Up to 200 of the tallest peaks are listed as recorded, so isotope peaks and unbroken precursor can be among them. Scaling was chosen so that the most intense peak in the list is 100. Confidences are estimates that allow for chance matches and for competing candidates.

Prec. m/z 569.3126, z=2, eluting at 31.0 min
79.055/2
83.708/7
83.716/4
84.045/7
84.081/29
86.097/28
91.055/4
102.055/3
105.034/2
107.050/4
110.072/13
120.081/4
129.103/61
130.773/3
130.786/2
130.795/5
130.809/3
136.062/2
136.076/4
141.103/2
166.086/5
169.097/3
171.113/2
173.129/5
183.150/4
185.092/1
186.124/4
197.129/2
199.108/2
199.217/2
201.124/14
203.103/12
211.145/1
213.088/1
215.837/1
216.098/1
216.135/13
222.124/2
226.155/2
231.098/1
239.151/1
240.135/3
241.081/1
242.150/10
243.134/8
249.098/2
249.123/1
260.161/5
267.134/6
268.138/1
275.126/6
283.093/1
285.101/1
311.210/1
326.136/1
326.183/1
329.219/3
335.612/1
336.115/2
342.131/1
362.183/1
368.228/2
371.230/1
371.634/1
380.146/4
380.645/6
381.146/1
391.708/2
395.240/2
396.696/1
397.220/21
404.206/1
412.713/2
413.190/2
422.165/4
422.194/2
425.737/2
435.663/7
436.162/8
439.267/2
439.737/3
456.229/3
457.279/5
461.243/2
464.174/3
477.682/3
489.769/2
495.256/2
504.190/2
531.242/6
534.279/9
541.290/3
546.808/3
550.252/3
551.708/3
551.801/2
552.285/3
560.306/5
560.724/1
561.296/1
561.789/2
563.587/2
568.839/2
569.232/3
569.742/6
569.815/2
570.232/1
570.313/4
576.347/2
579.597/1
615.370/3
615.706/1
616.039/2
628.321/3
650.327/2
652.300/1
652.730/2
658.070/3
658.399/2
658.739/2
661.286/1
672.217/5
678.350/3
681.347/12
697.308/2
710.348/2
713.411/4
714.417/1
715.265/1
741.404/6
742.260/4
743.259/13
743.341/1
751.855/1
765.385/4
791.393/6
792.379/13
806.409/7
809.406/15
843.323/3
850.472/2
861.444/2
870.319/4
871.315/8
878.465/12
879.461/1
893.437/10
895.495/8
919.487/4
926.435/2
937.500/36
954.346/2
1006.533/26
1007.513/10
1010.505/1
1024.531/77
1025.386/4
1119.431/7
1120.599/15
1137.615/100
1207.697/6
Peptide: ISKQFHHQL
Certainty: confident
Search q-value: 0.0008 | Observed mass: 1136.611 Da
Fragment annotation: {"84.045": "imm. Q-NH3", "84.081": "imm. K-NH3", "86.097": "imm. L/I", "110.072": "imm. H", "120.081": "imm. F", "173.129": "a2", "201.124": "b2", "242.150": "y2-H2O", "243.134": "y2-NH3", "260.161": "y2", "311.210": "b3-H2O", "329.219": "b3", "396.696": "y6-NH3(2+)", "397.220": "y3", "422.194": "int(FHH)", "439.267": "b4-H2O", "439.737": "b7(2+)", "457.279": "b4", "495.256": "b8-NH3(2+)", "534.279": "y4", "541.290": "int(KQFH)", "550.252": "int(QFHH)", "560.306": "precursor-H2O(2+)", "681.347": "y5", "713.411": "a6", "714.417": "a6+i", "741.404": "b6", "792.379": "y6-NH3", "809.406": "y6", "850.472": "a7", "861.444": "b7-NH3", "878.465": "b7", "879.461": "b7+i", "937.500": "y7", "1007.513": "y8-NH3", "1024.531": "y8", "1137.615": "precursor"}

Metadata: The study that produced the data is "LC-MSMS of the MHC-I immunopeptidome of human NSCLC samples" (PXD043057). This one is from Homo sapiens. Conditions of this sample: material: lung tumor tissue; clinical group: non-small cell lung carcinoma; extract: MHC class I immunoprecipitation (W6/32), eluted peptides. Enzyme field: none; sample not digested. MS used: orbitrap.